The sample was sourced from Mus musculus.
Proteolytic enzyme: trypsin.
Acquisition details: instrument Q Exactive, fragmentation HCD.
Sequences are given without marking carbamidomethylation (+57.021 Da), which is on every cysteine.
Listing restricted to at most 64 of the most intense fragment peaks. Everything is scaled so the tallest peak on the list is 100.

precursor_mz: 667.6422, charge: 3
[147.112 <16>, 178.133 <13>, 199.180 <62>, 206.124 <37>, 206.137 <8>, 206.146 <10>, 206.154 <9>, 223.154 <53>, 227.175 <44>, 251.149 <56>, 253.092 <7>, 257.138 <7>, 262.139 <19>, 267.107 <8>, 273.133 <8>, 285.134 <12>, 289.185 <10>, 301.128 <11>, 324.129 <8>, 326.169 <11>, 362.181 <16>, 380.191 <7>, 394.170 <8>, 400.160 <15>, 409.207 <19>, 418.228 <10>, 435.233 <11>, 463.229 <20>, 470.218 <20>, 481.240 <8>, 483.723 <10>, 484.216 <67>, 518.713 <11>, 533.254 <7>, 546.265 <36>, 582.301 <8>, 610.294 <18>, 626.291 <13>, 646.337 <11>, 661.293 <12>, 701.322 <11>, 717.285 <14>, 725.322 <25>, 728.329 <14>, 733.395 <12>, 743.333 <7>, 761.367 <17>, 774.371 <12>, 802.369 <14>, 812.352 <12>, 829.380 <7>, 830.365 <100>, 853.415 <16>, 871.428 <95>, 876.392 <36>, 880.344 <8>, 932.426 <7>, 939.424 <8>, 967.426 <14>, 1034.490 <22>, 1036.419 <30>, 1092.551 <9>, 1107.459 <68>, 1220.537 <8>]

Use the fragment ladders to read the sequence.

Taking the precursor at m/z 667.6422 with its charge of 3+, we get a neutral mass of 1999.905 Da.

From a start of water plus a proton (19.018), the y ions read from the C-terminal end:
y1 147.112: +128.094 = K
y2 262.139: +115.027 = D
y3 409.207: +147.068 = F
y4 546.265: +137.058 = H
y5 661.293: +115.028 = D
y6 774.371: +113.078 = L/I
y7 871.428: +97.057 = P
y8 1034.490: +163.062 = Y
Last y ion to MH+: 966.42 = residues not identified by this step

b series, N-terminal residue first, counted from a proton (1.007):
b2 251.149: +250.142 = a gap that fits H + L/I (order open)
b3 380.191: +129.042 = perhaps E
b4 481.240: +101.049 = T
b6 701.322: +220.082 = a gap that fits G + Y (order open)
b7 830.365: +129.043 = E
b8 967.426: +137.061 = H

Result: {250.142}{129.042}T{220.082}EHYPLDHFDK, incomplete where a mass is shown. I and L are not distinguished.

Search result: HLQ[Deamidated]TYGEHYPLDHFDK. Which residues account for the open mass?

Gap 250.142 -> HL (250.143)
Gap 129.042 -> Q[Deamidated] (129.043)
Gap 220.082 -> YG (220.085)
Peptide mass: 1999.906 Da (calculated).

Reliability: near certain, 99%
Labelled peaks: 830.365 -> b(7), 871.428 -> y(7), 484.216 -> b(8)²⁺, 251.149 -> b(2), 223.154 -> a(2), 546.265 -> y(4), 725.322 -> int PLDHFD, 1034.490 -> y(8), 463.229 -> b(4)-H2O, 409.207 -> y(3), 262.139 -> y(2), 610.294 -> int PLDHF, 853.415 -> y(7)-H2O, 362.181 -> b(3)-H2O, 147.112 -> y(1), 400.160 -> int DHF, 802.369 -> a(7), 728.329 -> b(12)²⁺, 967.426 -> b(8), 626.291 -> b(5)-H2O, 812.352 -> b(7)-H2O, 774.371 -> y(6), 285.134 -> int HF, 661.293 -> y(5), 326.169 -> int PLD, 701.322 -> b(6), 301.128 -> int HY, 324.129 -> int GEH, 273.133 -> int HY-CO, 481.240 -> b(4), 267.107 -> int EH, 939.424 -> a(8), 380.191 -> b(3), 257.138 -> int HF-CO, 932.426 -> y(15)²⁺, 253.092 -> int DH